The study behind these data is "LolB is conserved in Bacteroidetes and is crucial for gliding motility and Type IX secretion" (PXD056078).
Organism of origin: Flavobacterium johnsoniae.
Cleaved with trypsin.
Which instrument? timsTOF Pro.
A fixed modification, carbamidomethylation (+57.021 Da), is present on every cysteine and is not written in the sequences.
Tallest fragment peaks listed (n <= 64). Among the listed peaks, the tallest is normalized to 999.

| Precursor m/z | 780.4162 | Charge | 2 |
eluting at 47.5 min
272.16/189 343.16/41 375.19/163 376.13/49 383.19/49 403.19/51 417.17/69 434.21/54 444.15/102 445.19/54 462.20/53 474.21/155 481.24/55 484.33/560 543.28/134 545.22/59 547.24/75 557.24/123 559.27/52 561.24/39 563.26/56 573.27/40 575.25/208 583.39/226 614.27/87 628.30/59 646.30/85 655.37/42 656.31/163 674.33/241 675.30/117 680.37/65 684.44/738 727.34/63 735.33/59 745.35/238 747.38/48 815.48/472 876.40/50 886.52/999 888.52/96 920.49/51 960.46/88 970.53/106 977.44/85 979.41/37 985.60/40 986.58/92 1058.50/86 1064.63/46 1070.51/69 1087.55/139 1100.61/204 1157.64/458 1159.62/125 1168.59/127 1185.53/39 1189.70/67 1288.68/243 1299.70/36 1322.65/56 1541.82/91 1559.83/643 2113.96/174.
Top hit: LSAMGDVAMTVPVLR, 99%
Chemical formula: C67H118N18O20S2
Matched intensity: 65%
Cleavages seen: 9 of 14
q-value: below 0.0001
Precursor neutral mass: 1558.818 Da
Order taken from the database: L1-A3, P12-R15
What each peak is: y4 484.33, y5 583.39, y6 684.44, y7 815.48, y8 886.52, y9 985.60, y10 1100.61, y11 1157.64, y12 1288.68, b3 272.16, b6 575.25, b7 674.33, b8 745.35, b9 876.40, b10 977.44, b6-H2O 557.24, b7-H2O 656.31, b8-H2O 727.34, b11-H2O 1058.50, precursor 1559.83, int(GDVA) 343.16